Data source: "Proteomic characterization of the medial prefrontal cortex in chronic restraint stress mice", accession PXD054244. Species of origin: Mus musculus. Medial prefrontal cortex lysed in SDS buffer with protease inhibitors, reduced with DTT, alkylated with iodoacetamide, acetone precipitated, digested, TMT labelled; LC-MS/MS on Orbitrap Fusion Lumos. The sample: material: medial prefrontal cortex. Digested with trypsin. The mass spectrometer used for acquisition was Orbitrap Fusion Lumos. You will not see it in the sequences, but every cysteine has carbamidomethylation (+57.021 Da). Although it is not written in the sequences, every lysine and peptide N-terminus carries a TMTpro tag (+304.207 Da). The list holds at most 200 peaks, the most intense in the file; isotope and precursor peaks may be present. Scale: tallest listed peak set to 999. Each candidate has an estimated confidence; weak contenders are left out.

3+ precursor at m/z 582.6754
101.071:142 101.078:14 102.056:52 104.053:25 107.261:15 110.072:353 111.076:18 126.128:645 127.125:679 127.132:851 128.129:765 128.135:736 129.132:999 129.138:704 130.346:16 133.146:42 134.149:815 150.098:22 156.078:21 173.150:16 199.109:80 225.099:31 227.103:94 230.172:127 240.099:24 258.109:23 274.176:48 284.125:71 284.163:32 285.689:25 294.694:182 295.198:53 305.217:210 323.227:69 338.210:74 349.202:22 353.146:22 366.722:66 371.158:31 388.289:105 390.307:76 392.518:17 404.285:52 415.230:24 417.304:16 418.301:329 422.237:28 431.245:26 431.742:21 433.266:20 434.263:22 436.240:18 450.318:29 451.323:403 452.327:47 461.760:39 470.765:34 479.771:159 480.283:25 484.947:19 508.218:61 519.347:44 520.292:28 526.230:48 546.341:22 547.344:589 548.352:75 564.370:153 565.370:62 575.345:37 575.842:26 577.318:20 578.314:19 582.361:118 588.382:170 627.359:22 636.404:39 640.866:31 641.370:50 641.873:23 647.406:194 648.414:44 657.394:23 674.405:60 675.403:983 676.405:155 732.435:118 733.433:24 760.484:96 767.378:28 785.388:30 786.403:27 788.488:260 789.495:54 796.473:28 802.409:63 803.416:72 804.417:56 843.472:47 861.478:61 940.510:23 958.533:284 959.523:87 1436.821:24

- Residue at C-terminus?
  Lysine, written K.

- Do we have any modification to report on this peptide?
  No modifications to list.

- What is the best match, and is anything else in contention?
  1. LEQIPEGSHK (prob. 99%)

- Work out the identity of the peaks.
  451.323	y1
588.382	y2
294.694	y2^2
338.210	y3^2
732.435	y4
366.722	y4^2
861.478	y5
431.245	y5^2
958.533	y6
479.771	y6^2
418.301	b1
547.344	b2
675.403	b3
788.488	b4
843.472	y5-18
422.237	y5-18^2
470.765	y6-18^2
657.394	b3-18
390.307	a1
519.347	a2
647.406	a3
199.109	internal PE-28
225.099	internal SH
227.103	internal PE
240.099	internal EQ-18
258.109	internal EQ
284.125	internal PEG
371.158	internal PEGS
508.218	internal PEGSH
101.071	immonium Q
102.056	immonium E
110.072	immonium H
305.217	cleaved tag
126.128	reporter
127.125	reporter
127.132	reporter
128.129	reporter
128.135	reporter
129.132	reporter
129.138	reporter
133.146	reporter
134.149	reporter
111.076	immonium H isotope
295.198	y2^2 isotope
452.327	y1 isotope
548.352	b2 isotope
648.414	a3 isotope
676.405	b3 isotope
733.433	y4 isotope
789.495	b4 isotope

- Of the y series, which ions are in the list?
  y1, y2, y3, y4, y5 and y6.

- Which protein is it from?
  Isoform 4 of Microtubule-associated protein 4 (Map4, P27546-4), residues 421 to 430 (other genes whose proteins hold it: 1).

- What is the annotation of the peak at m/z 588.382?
  m/z 588.382 is y2: the last 2 residues (HK), charge 1+.